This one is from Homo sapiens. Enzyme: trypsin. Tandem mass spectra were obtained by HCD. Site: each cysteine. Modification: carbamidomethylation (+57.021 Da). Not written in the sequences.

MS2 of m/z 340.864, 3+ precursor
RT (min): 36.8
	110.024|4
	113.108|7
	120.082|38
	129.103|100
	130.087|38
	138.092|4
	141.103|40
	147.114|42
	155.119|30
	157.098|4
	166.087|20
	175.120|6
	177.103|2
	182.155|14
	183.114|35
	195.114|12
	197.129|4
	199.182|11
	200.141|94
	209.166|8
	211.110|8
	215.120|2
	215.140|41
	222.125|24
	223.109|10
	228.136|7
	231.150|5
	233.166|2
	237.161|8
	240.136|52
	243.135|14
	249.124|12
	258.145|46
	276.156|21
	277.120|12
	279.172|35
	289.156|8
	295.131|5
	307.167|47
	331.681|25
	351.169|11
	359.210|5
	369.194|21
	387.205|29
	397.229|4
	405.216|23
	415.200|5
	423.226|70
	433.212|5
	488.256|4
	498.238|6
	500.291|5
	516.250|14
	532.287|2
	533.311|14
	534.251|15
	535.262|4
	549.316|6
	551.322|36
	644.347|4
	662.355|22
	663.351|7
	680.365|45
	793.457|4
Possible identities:
1. NIIQ[+0.9840]KFEK [secure, 99%]
Calculated mass: 1019.5651 Da; Explained intensity: 57%; Bond coverage: 6 of 7; From protein: Beta-galactosidase (GLB1, P16278); Location: 352-359; Neutral mass: 1019.570 Da
Labelled peaks: immonium F 120.082 | y1-H2O 129.103 | y1-NH3 130.087 | y1 147.114 | a2 200.141 | b2-NH3 211.110 | internal IQ[+0.9840]-CO 215.140 | b2 228.136 | internal IQ[+0.9840] 243.135 | internal FE-CO 249.124 | y2-H2O 258.145 | y2 276.156 | internal FE 277.120 | y5-H2O++ 331.681 | y6++ 397.229 | y3-H2O 405.216 | y3 423.226 | y4-H2O 533.311 | y4 551.322 | y5-H2O 662.355 | y5 680.365 | y6 793.457